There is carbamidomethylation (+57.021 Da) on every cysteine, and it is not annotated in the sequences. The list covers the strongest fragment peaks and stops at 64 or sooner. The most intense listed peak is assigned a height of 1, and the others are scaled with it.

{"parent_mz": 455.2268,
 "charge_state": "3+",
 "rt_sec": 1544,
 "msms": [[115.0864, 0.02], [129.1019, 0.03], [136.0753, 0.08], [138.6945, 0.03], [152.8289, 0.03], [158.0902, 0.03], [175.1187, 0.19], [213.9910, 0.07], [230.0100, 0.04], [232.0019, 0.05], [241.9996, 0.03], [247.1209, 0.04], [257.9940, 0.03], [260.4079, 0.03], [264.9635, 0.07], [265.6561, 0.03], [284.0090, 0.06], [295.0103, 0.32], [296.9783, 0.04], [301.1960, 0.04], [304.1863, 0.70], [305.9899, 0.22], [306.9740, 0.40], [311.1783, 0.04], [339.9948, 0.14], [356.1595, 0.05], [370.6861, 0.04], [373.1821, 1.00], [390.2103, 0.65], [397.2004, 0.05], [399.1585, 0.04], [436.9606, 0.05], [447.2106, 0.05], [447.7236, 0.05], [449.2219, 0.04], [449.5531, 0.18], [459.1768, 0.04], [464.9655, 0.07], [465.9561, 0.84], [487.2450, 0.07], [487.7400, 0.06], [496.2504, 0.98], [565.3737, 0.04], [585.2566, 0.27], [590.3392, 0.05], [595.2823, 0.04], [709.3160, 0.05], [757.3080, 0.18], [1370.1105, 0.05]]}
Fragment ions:
* 136.0753 = Y immonium
* 158.0902 = y1-NH3
* 175.1187 = y1
* 304.1863 = y4++
* 356.1595 = b3-NH3
* 373.1821 = b3
* 390.2103 = y6++
* 447.7236 = y7++
* 449.2219 = prec-H2O+++
* 449.5531 = prec-NH3+++
* 487.2450 = y8-H2O++
* 487.7400 = y8-NH3++
* 496.2504 = y8++
* 585.2566 = b5
* 590.3392 = y4-NH3
* 595.2823 = b10++
* 757.3080 = b7
Likeliest peptide: RTDPN(deam)GDYIRR (confident)
Mods: deamidation on N5 | Formula: C56H90N20O20 | Theoretical neutral mass: 1362.6640 Da | Mass error: -4.0 ppm | Explained intensity: 60% | Bond coverage: 5 of 10 | Stretches of unproven order: R1-D3, G6-D7, Y8-R10

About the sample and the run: This one is from Homo sapiens. Proteolysis: trypsin. Fragmentation used: HCD.